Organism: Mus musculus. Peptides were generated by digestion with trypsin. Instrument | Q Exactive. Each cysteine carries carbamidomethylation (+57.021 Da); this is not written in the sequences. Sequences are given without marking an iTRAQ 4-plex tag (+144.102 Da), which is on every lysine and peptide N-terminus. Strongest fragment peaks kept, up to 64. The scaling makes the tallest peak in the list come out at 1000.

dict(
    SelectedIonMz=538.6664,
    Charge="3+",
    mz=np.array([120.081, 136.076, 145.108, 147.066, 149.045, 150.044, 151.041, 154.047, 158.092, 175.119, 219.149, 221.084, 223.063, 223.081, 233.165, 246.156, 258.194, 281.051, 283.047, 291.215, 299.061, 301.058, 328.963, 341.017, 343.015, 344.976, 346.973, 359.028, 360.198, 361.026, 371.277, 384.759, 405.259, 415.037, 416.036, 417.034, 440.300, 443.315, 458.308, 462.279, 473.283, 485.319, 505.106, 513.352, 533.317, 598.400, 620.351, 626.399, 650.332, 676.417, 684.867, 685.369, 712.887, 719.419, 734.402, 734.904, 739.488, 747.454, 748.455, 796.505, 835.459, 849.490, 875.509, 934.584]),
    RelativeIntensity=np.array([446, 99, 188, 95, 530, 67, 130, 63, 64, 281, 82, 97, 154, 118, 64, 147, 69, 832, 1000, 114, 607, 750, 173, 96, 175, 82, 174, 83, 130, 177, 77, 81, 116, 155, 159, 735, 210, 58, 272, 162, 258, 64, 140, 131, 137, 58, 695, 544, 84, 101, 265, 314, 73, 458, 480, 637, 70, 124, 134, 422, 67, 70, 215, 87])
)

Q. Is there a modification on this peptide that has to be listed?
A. No.

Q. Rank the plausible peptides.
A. LLSPALGVVFLNAR
Reliability: 99%
Other possibilities: none

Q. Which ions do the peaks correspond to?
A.
120.08 imm. F
145.11 intact tag
158.09 y1-NH3
175.12 y1
246.16 y2
258.19 b1
360.20 y3
371.28 b2
440.30 b3-H2O
458.31 b3
473.28 y4
598.40 a5
620.35 y5
626.40 b5
719.42 y6
739.49 b6
796.51 b7
875.51 y8

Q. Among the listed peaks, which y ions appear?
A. y1, y2, y3, y4, y5, y6 and y8.

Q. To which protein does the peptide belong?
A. Microtubule-associated protein 1S (Map1s, Q8C052), residues 322 to 335.

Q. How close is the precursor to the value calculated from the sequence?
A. The calculated value is m/z 538.6668, and the resulting error is -0.8 ppm.